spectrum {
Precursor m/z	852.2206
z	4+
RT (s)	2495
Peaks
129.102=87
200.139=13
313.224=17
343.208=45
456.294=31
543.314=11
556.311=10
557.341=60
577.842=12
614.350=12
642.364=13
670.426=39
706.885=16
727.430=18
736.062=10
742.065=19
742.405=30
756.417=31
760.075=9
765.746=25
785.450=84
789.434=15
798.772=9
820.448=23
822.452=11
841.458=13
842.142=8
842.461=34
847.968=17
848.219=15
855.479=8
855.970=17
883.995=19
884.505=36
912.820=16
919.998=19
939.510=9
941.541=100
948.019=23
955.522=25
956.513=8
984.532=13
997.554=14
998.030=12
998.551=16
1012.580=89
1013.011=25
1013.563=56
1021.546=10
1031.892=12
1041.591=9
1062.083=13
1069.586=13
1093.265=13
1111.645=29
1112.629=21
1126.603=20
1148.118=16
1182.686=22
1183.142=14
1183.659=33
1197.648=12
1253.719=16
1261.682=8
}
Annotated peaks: 343.208: y3 +PAR; 456.294: y4 +L; 557.341: y5 +T; 670.426: y6 +L; 785.450: y7 +D; 941.541: y9 +GV; 1012.580: y10 +A; 1111.645: y11 +V; 1182.686: y12 +A; 1253.719: y13 +A; 883.995: y18 2+; 948.019: y19 2+ +Q; 997.554: y20 2+ +V; 1062.083: y21 2+ +E; 1126.603: y22 2+ +E; 1183.142: y23 2+ +L; 855.479: y25 3+ +AK; 1031.892: y30 3+; 1069.586: y31 3+ +I; 1093.265: y32 3+ +A; 200.139: b2 +KA; 313.224: b3 +I; 543.314: b5 +TE; 614.350: b6 +A; 727.430: b7 +L; 842.461: b8 +D; 1041.591: b10 +AK; 577.842: b11 2+ +L; 642.364: b12 2+ +E; 706.885: b13 2+ +E; 756.417: b14 2+ +V; 820.448: b15 2+ +Q; 855.970: b16 2+ +A; 919.998: b17 2+ +Q; 955.522: b18 2+ +A; 742.065: b21 3+ +DKA; 1148.118: b22 2+ +A; 765.746: b22 3+; 1197.648: b23 2+ +V; 798.772: b23 3+; 822.452: b24 3+ +A; 1261.682: b25 2+ +G; 841.458: b25 3+; 912.820: b27 3+ +VD; 939.510: y19-NH3 2+; 847.968: precursor-NH3 4+; 742.405: b21 3+ 13C; 848.219: precursor-NH3 4+ 13C
Sequence: KAITEALDAKLEEVQAQADKAAVAGVDLTLPAR (0.99)
Theoretical neutral mass: 3404.8515 Da
Matched intensity: 76%
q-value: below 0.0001
From protein: Phenylalanine--tRNA ligase alpha subunit (pheS, B2UP39)
Species: Akkermansia muciniphila

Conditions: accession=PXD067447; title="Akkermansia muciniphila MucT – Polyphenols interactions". This sample is of Akkermansia muciniphila ATCC BAA-835 origin. The sample: strain: MucT (ATCC BAA-835); material: cells; medium: basal medium; treatment: vehicle control; time: 12 h. Digest: trypsin. For these measurements the instrument was Orbitrap Exploris 480 and fragmentation was done by HCD.